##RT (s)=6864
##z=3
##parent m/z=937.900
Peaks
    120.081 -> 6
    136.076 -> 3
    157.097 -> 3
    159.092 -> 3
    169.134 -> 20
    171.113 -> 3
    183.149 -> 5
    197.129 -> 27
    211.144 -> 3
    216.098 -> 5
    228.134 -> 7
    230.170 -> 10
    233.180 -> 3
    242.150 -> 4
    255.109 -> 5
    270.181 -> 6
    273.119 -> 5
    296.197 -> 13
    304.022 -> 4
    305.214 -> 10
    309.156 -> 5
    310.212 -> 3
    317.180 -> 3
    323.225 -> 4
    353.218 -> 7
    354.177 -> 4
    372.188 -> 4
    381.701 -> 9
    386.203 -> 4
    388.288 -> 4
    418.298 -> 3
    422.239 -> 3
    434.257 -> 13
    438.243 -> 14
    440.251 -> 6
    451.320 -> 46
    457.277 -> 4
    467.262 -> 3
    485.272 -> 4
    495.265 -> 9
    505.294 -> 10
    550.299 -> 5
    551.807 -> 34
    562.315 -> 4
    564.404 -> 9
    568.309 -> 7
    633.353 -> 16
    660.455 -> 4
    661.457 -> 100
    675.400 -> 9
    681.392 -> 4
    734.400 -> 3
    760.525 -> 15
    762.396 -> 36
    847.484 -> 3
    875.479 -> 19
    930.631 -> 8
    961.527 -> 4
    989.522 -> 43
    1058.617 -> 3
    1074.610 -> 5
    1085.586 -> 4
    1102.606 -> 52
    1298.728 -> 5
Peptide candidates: {"[+304.2071]-EAQELNLPVVGSQLVGLVPLK[+304.2071]": "near certain, 99%"}
Monoisotopic mass: 2810.6767 Da
Intensity explained: 77%
Cleavages seen: 13 of 20
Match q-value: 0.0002
Protein: Formimidoyltransferase-cyclodeaminase (Ftcd, O88618)
Measured neutral mass: 2810.678 Da
Order not shown by the fragments: P8-V9, V10-V15, G16-L17
Marked peaks: 451.320 (y1 +K[+304.2071]); 564.404 (y2 +L); 661.457 (y3 +P); 760.525 (y4 +V); 930.631 (y6 +GL); 434.257 (b1 +[+304.2071]-E); 505.294 (b2 +A); 633.353 (b3 +Q); 762.396 (b4 +E); 875.479 (b5 +L); 989.522 (b6 +N); 1102.606 (b7 +L); 1298.728 (b9 +PV); 1085.586 (b7-NH3); 734.400 (a4); 847.484 (a5); 961.527 (a6); 1074.610 (a7); 157.097 (int(VG)); 169.134 (int(PV-CO)); 171.113 (int(GL)); 183.149 (int(LP-CO)); 197.129 (int(PV)); 211.144 (int(LP)); 216.098 (int(SQ)); 228.134 (int(LN)); 242.150 (int(QL)); 255.109 (int(GSQ-H2O)); 270.181 (int(LVG)); 273.119 (int(GSQ)); 296.197 (int(PVV)); 310.212 (int(LPV)); 353.218 (int(PVVG)); 372.188 (int(VGSQ)); 386.203 (int(GSQL)); 440.251 (int(PVVGS)); 568.309 (int(PVVGSQ)); 305.214 (whole tag)

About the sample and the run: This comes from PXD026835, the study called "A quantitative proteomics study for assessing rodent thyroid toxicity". The material is from Rattus norvegicus. Experimental condition: strain: Wistar (RjHan:WI), male; material: liver; fraction: 1. For digestion, trypsin was used. The fragmentation method was HCD, and the measurements were made on Q Exactive HF.